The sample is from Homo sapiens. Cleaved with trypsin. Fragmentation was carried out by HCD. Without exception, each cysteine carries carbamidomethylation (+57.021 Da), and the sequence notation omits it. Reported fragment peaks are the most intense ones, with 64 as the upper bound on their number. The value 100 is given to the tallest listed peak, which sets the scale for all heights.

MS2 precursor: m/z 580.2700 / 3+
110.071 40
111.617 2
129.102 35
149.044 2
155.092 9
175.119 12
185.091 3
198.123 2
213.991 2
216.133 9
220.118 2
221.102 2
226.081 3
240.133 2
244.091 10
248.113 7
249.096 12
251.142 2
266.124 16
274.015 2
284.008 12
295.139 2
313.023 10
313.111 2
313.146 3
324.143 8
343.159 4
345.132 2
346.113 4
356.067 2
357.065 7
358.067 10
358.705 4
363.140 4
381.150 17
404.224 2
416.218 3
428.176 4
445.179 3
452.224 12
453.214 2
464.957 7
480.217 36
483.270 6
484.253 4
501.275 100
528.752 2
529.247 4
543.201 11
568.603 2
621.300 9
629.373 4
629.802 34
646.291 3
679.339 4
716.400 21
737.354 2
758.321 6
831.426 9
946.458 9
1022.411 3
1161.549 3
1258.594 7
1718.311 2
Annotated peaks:
m/z 110.071: Imm-H
m/z 175.119: y1
m/z 185.091: internal-PS
m/z 198.123: internal-SK-H2O
m/z 216.133: internal-SK
m/z 244.091: internal-QD
m/z 248.113: b2-H2O
m/z 249.096: b2-NH3
m/z 251.142: y4++
m/z 266.124: b2
m/z 324.143: b6-NH3++
m/z 343.159: internal-QDV
m/z 358.705: y6++
m/z 363.140: b3-H2O
m/z 381.150: b3
m/z 404.224: y3
m/z 416.218: y7++
m/z 428.176: internal-PSQD
m/z 452.224: a4
m/z 480.217: b4
m/z 483.270: y4-H2O
m/z 484.253: y4-NH3
m/z 501.275: y4
m/z 528.752: y9-H2O++
m/z 529.247: y9-NH3++
m/z 543.201: internal-PSQDD
m/z 629.373: y5
m/z 629.802: y11++
m/z 646.291: b6-H2O
m/z 679.339: y12++
m/z 716.400: y6
m/z 831.426: y7
m/z 946.458: y8
m/z 1022.411: b9
m/z 1161.549: y10
m/z 1258.594: y11
Matches:
* HQDVPSQDDSKPTQR as its M+1 isotope, 90%
Modified residues: none | Elemental formula: C70H112N24O28 | Theoretical neutral mass: 1736.8078 Da | Explained intensity: 75% | Source protein: L-aminoadipate-semialdehyde dehydrogenase-phosphopantetheinyl transferase (AASDHPPT, Q9NRN7) | Protein positions: 253-267 | Measured neutral mass: 1737.788 Da (M+1 peak) | Order taken from the database: H1-Q2, S6-Q7, T13-Q14